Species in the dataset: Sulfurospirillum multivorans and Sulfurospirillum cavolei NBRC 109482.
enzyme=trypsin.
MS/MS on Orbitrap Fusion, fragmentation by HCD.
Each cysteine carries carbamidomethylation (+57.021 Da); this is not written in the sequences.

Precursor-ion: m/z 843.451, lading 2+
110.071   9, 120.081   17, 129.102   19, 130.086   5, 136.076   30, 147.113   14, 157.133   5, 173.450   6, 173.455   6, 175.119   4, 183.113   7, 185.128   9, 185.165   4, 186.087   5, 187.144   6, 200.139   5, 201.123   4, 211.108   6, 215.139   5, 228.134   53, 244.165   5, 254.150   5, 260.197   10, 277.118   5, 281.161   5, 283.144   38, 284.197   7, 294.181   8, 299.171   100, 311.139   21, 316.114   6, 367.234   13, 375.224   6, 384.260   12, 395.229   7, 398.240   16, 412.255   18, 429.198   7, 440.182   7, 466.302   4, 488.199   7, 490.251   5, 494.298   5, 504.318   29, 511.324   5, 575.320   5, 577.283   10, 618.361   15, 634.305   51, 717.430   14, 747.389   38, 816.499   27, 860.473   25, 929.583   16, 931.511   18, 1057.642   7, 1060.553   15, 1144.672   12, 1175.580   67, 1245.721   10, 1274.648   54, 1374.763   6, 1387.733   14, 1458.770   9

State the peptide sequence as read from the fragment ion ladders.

Converting the precursor at m/z 843.451 (2+) to neutral mass gives 1684.887 Da.

Beginning at water plus a proton (19.018), read the y ions from the C-terminus:
y1 147.113: +128.095 = K
y2 260.197: +113.084 = L/I
y3 375.224: +115.027 = D
y4 490.251: +115.027 = D
y5 577.283: +87.032 = S
y6 634.305: +57.022 = G
y7 747.389: +113.084 = L/I
y8 860.473: +113.084 = L/I
y9 931.511: +71.038 = A
y10 1060.553: +129.042 = E
y11 1175.580: +115.027 = D
y12 1274.648: +99.068 = V
y13 1387.733: +113.085 = L/I
y14 1458.770: +71.037 = A
Between the last y ion and the whole peptide (MH+): 227.12 = possibly A + R, or L/I + N, or Q + V

b series | from N-terminus | start H+ (1.007):
b2 228.134: +227.127 = possibly A + R, or L/I + N, or Q + V
b3 299.171: +71.037 = A
b4 412.255: +113.084 = L/I
b5 511.324: +99.069 = V

That gives (227.127 Da)ALVDEALLGSDDLK; these steps do not settle the rest. I and L are not distinguished.

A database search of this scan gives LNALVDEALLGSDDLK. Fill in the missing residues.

Gap 227.127 -> LN (227.127)
The whole peptide comes to 1684.888 Da, against 1684.887 measured.

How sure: 99%
Assigned peaks:
y1-H2O: 129.102
y1-NH3: 130.086
y1: 147.113
AL-CO internal: 157.133
AL internal: 185.128
NA internal: 186.087
a2: 200.139
b2-NH3: 211.108
b2: 228.134
y2: 260.197
b3-H2O: 281.161
ALV internal: 284.197
b3: 299.171
DEA internal: 316.114
y3: 375.224
a4: 384.260
b4-NH3: 395.229
NALV internal: 398.240
b4: 412.255
DEAL internal: 429.198
y4: 490.251
b5-NH3: 494.298
b5: 511.324
y5: 577.283
y6: 634.305
y7: 747.389
y8: 860.473
y9: 931.511
y10: 1060.553
y11: 1175.580
y12: 1274.648
y13: 1387.733
y14: 1458.770